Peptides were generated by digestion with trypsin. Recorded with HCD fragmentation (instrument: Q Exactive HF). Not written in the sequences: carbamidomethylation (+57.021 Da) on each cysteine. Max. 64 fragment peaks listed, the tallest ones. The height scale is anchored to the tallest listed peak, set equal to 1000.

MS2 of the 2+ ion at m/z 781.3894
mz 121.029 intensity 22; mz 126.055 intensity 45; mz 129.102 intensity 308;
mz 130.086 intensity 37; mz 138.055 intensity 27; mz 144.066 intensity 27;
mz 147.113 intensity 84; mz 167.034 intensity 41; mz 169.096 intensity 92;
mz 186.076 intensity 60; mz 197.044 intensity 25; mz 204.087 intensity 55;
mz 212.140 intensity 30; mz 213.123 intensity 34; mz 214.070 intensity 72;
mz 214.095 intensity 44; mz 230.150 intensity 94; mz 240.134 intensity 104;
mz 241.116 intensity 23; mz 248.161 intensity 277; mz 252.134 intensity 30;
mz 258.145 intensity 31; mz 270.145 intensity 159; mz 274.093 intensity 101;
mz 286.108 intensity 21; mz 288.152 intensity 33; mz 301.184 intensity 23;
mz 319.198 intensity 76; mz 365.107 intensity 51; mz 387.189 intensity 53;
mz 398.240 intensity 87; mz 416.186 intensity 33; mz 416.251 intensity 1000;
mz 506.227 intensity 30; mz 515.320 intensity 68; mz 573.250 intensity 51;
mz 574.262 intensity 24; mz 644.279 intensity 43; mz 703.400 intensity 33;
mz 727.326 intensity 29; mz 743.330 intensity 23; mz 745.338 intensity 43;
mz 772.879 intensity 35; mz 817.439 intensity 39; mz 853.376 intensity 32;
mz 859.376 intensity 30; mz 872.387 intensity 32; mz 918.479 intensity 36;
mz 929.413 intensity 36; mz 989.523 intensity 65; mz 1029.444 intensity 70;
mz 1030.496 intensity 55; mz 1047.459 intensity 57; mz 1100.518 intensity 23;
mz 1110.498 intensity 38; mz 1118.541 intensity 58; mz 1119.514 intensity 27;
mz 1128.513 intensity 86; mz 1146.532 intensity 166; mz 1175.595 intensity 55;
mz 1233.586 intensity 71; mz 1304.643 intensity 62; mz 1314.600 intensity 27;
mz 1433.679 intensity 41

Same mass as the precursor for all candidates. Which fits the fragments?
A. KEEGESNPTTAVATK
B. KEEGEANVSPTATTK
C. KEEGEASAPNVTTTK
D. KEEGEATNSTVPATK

D fits best. Matched b and y fragment ions: 11 for A, 12 for B, 12 for C and 21 for D.

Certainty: firm, 99%
Interpreted peaks:
416.251  y4
129.102  y1-H2O
248.161  y2
1146.532  b11
270.145  int PAT
240.134  b2-H2O
230.150  a2
169.096  int PA
398.240  y4-H2O
1128.513  b11-H2O
147.113  y1
319.198  y3
1029.444  b10-H2O
515.320  y5
989.523  y10
1304.643  y13
1118.541  a11
1047.459  b10
1175.595  y12
387.189  b3
573.250  b5
644.279  b6
745.338  b7
1433.679  y14
817.439  y8
130.086  y1-NH3
918.479  y9
772.879  precursor-NH3++
703.400  y7
258.145  b2
859.376  b8
252.134  int PAT-H2O
727.326  b7-H2O
1314.600  b13
241.116  b2-NH3
301.184  y3-H2O